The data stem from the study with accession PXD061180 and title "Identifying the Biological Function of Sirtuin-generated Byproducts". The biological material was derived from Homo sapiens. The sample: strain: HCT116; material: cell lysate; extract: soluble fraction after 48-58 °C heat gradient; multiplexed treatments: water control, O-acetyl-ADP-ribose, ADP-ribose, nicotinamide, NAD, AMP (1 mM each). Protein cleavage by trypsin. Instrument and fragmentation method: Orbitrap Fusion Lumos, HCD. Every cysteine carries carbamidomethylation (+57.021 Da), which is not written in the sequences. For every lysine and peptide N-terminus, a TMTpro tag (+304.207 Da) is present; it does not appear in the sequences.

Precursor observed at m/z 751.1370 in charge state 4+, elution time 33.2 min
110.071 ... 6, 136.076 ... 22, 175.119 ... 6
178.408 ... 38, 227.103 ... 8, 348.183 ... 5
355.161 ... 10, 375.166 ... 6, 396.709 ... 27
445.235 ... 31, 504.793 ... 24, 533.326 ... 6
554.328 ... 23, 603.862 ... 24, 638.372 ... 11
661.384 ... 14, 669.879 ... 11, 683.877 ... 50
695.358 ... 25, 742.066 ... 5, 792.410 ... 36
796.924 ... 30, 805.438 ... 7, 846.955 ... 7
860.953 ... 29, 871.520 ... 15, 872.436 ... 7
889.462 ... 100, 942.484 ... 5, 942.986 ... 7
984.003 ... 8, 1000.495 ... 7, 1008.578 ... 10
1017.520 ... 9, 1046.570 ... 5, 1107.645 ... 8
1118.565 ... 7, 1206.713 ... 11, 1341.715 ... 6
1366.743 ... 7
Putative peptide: EVQPLHVVCPEQYTQPPPAQSHR - 0.99
Chemical formula: C126[13C]7H206N36[15N]2O39S | Theoretical neutral mass: 3000.5201 Da | Intensity explained: 86% | Bond coverage: 15 of 22 | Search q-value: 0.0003 | Taxon: Homo sapiens | Precursor neutral mass: 3000.519 Da | Residues the ladder does not order: E1-V2, P4-L5, P10-E11, P18-H22
Labelled peaks:
mz,ion
110.07,immonium H
136.08,immonium Y
175.12,y1
227.10,internal PE
348.18,y6++
355.16,internal PEQ
396.71,y7++
445.24,y8++
504.79,b6++
533.33,b2
554.33,b7++
603.86,b8++
661.38,b3
683.88,b9++
695.36,y6
792.41,y7
796.92,b11++
860.95,b12++
871.52,b5
872.44,y8-NH3
889.46,y8
942.48,b13++
942.99,b13++ 13C
984.00,b14-H2O++
1000.50,y9-NH3
1008.58,b6
1017.52,y9
1107.65,b7
1118.57,y10
1206.71,b8
1366.74,b9